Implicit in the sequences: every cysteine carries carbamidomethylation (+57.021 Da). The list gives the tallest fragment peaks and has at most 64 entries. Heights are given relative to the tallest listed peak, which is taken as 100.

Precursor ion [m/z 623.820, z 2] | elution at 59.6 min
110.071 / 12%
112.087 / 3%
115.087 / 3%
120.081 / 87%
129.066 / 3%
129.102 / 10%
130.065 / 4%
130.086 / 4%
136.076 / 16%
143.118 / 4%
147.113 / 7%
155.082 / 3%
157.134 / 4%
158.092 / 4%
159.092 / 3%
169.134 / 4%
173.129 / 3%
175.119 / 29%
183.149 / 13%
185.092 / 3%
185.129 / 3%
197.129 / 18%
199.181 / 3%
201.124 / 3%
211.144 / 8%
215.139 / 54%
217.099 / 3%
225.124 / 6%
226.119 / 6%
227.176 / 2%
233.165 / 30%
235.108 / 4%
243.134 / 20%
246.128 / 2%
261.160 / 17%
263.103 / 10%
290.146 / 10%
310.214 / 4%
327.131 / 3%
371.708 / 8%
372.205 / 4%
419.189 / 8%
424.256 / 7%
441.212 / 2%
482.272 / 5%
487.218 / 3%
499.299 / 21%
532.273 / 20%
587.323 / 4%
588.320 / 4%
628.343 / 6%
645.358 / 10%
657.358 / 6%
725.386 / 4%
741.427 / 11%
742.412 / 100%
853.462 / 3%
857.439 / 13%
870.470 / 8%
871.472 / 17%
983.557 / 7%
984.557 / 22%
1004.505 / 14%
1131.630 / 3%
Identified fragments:
* 112.087 = immonium R-NH3
* 120.081 = immonium F
* 158.092 = y1-NH3
* 175.119 = y1
* 183.149 = internal PI-CO
* 199.181 = internal II-CO
* 211.144 = internal PI
* 215.139 = a2
* 225.124 = b2-H2O
* 227.176 = internal II
* 233.165 = internal LF-CO
* 235.108 = internal FD-CO
* 243.134 = b2
* 261.160 = internal LF
* 263.103 = internal FD
* 290.146 = y2
* 371.708 = y6^2
* 419.189 = y3
* 487.218 = b4-H2O
* 532.273 = y4
* 645.358 = y5
* 725.386 = y6-NH3
* 742.412 = y6
* 857.439 = y7
* 1004.505 = y8
Best match: ELFDPIIEDR 0.99
Mods: none; Monoisotopic mass: 1245.6241 Da; Share of listed intensity explained: 65%; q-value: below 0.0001

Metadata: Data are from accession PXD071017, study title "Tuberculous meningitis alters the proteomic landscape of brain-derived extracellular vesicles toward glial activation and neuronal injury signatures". organism=Oryctolagus cuniculus. Conditions of this sample: material: brain-derived extracellular vesicles. Protease for the digest: trypsin. The spectra were recorded on Orbitrap Exploris 240.